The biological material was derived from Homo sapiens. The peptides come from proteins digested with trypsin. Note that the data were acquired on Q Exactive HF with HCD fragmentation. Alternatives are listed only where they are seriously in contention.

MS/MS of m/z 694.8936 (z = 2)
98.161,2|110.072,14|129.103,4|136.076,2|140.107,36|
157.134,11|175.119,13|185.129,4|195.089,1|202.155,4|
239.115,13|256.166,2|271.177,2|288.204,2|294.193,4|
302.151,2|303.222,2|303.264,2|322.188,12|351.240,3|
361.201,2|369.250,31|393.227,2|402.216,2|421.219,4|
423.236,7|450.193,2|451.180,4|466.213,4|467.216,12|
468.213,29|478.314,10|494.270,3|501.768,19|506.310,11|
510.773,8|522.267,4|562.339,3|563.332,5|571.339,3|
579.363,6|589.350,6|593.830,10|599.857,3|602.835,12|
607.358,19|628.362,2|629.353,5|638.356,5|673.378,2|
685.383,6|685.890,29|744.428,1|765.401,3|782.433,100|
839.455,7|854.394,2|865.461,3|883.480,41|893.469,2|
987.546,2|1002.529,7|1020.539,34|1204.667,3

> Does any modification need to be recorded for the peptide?
Affirmative: propionylation on K3.

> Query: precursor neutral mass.
The value is 1387.773 Da, the product of (m/z − 1.00728) and 2.

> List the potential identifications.
LAK[+56.0262]HTPGGPWIR
P(correct): 0.90

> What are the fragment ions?
110.072 [imm H]; 157.134 [a_2]; 175.119 [y_1]; 185.129 [b_2]; 239.115 [int. HT]; 256.166 [int. AK[+56.0262]]; 271.177 [y_2-NH3]; 288.204 [y_2]; 294.193 [int. K[+56.0262]H-CO]; 322.188 [int. K[+56.0262]H]; 351.240 [b_3-H2O]; 369.250 [b_3]; 393.227 [int. AK[+56.0262]H]; 423.236 [int. K[+56.0262]HT]; 478.314 [a_4]; 494.270 [int. AK[+56.0262]HT]; 501.768 [y_9-H2O^2]; 506.310 [b_4]; 510.773 [y_9^2]; 571.339 [y_4]; 579.363 [a_5]; 589.350 [b_5-H2O]; 593.830 [y_10-H2O^2]; 602.835 [y_10^2]; 607.358 [b_5]; 628.362 [y_5]; 629.353 [y_11-H2O^2]; 638.356 [y_11^2]; 685.383 [y_6]; 685.890 [p-H2O^2]; 765.401 [y_7-NH3]; 782.433 [y_7]; 883.480 [y_8]; 1002.529 [y_9-H2O]; 1020.539 [y_9]; 1204.667 [y_10]

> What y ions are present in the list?
y1, y2, y4, y5, y6, y7, y8, y9, y10 and y11.

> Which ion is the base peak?
You are looking at y_7 at m/z 782.433, which corresponds to the last 7 residues (PGGPWIR), charge 1+.

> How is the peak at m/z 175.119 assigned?
m/z: 175.119 | Ion: y_1 | Description: the last residue (R), charge 1+